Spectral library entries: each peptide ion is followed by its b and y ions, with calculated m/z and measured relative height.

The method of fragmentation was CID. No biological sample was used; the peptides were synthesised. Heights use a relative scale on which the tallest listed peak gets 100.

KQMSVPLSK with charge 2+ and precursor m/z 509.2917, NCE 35
147.113 [9] y1
222.644 [7] y4^2
234.145 [16] y2
238.120 [2] b4^2
257.161 [5] b2
272.179 [4] y5^2
287.655 [1] b5^2
336.181 [5] b6^2
347.229 [7] y3
381.215 [6] y7^2
388.201 [18] b3
436.239 [44] b8^2
444.282 [60] y4
445.244 [35] y8^2
475.233 [8] b4
543.350 [5] y5
574.302 [29] b5
630.382 [40] y6
671.354 [6] b6
761.423 [44] y7
784.439 [18] b7
871.471 [64] b8
889.481 [100] y8

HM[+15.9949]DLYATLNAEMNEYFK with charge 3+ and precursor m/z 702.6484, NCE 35
229.126 [4] y3^2
257.110 [3] b4^2
285.102 [11] b2
294.181 [37] y2
338.642 [7] b5^2
374.160 [7] b6^2
400.129 [21] b3
416.189 [32] y6^2
424.684 [20] b7^2
457.245 [55] y3
481.226 [23] b8^2
513.213 [25] b4
516.229 [23] y8^2
538.247 [44] b9^2
573.250 [96] y9^2
573.766 [96] b10^2
586.287 [55] y4
629.792 [74] y10^2
638.287 [79] b11^2
676.276 [67] b5
715.835 [11] y12^2
747.313 [33] b6
797.366 [15] y13^2
825.350 [81] b14^2
831.371 [89] y6
848.361 [66] b7
906.882 [83] b15^2
960.413 [74] y7
961.445 [77] b8
980.416 [100] b16^2
984.940 [14] y16^2
1031.450 [35] y8
1075.488 [8] b9
1145.493 [53] y9
1146.525 [30] b10
1258.577 [14] y10
1275.567 [7] b11
1359.625 [2] y11
1406.608 [1] b12
1430.662 [2] y12
1812.757 [1] b15

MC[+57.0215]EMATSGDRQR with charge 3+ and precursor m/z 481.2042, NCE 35
152.092 [1] y2^2
175.119 [3] y1
230.143 [13] y3^2
287.656 [1] y4^2
292.078 [61] b2
303.178 [2] y2
316.167 [2] y5^2
359.683 [7] y6^2
410.207 [24] y7^2
421.121 [24] b3
445.726 [76] y8^2
459.279 [21] y3
511.246 [100] y9^2
552.161 [12] b4
570.218 [1] b10^2
574.306 [1] y4
575.767 [9] y10^2
623.199 [2] b5
634.247 [2] b11^2
718.359 [1] y6
724.246 [1] b6
811.278 [1] b7
819.407 [1] y7
868.300 [1] b8
890.444 [1] y8
983.327 [2] b9
1021.484 [1] y9
1139.428 [1] b10

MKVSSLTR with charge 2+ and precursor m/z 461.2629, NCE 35
175.119 [1] y1
238.645 [1] y4^2
260.143 [25] b2
267.141 [1] b5^2
276.167 [1] y2
282.161 [1] y5^2
323.683 [1] b6^2
359.211 [20] b3
374.207 [1] b7^2
389.251 [2] y3
395.743 [13] y7^2
446.243 [3] b4
476.283 [6] y4
533.275 [1] b5
563.315 [44] y5
646.359 [1] b6
662.383 [100] y6
747.407 [1] b7
790.478 [5] y7

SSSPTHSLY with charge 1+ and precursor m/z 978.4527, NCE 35
359.156 [1] b4
382.197 [1] y3
460.204 [1] b5
519.256 [17] y4
597.263 [26] b6
620.304 [4] y5
684.295 [48] b7
717.357 [54] y6
797.379 [100] b8
804.389 [21] y7
891.421 [2] y8